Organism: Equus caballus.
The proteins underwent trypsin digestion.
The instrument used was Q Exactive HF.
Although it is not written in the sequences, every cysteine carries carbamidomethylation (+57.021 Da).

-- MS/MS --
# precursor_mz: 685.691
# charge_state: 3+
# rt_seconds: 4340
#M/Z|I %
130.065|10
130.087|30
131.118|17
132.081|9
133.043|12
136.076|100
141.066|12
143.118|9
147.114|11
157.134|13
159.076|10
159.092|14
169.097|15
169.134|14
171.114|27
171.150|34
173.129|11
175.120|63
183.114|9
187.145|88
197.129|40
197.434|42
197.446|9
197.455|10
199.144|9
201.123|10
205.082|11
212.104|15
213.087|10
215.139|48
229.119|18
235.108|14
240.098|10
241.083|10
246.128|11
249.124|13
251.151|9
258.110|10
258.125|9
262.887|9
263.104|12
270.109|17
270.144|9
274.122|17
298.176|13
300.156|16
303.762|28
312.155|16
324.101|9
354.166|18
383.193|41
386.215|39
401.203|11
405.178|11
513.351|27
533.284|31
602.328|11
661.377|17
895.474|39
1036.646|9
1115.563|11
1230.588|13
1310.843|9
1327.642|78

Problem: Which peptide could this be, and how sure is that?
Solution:
  ADLTITLPDGYSFKFPNR (prob. 99%)

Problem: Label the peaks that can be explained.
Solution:
ion	m/z
imm. Y	136.076
a2	159.076
y1	175.120
int(PDG)	270.109
b3	300.156
b4-H2O	383.193
y3	386.215
b4	401.203
y4	533.284
y5	661.377
y7	895.474
y9	1115.563
y10	1230.588
y11	1327.642

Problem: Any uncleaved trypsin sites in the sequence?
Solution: Cleavage did not occur after K14; the total is 1.

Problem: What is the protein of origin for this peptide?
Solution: Galectin (A0A9L0R105), residues 184 to 201 (shared; other genes: 6).

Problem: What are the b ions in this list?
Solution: b3 and b4.

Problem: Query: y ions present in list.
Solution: y1, y3, y4, y5, y7, y9, y10 and y11.